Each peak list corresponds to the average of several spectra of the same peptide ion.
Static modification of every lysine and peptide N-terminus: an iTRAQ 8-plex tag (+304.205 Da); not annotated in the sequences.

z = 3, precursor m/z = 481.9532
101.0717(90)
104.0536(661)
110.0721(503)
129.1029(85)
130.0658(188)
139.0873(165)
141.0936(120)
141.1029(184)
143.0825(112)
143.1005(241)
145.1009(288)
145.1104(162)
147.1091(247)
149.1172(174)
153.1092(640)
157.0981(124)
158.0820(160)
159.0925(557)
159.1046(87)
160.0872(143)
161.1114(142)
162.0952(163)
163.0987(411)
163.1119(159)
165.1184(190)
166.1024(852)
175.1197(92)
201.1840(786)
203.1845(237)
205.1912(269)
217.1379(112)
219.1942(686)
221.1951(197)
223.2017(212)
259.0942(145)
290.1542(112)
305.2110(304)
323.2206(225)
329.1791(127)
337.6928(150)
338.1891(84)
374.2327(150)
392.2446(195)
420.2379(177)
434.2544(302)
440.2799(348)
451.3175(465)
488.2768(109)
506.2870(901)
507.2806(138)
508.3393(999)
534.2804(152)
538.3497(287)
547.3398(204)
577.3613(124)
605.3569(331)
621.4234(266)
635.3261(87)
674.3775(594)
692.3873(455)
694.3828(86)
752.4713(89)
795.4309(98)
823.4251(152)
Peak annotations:
- 451.32: y_1 +K
- 508.34: y_2 +G
- 621.42: y_3 +L
- 392.24: b_1 +S
- 506.29: b_2 +N
- 605.36: b_3 +V
- 692.39: b_4 +S
- 823.43: b_5 +M
- 488.28: b_2-H2O
- 674.38: b_4-H2O
- 577.36: a_3
- 795.43: a_5
- 104.05: imm(M)
- 305.21: whole tag
Candidate: SNVSMLGK
Reliability: 99%
Elemental formula: C48[13C]14H110N16[15N]2O18S
Calculated mass: 1442.8377 Da
Share of listed intensity explained: 33%
Residues whose order the peaks leave open: none

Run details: The sample was prepared from Escherichia coli. These are HCD spectra.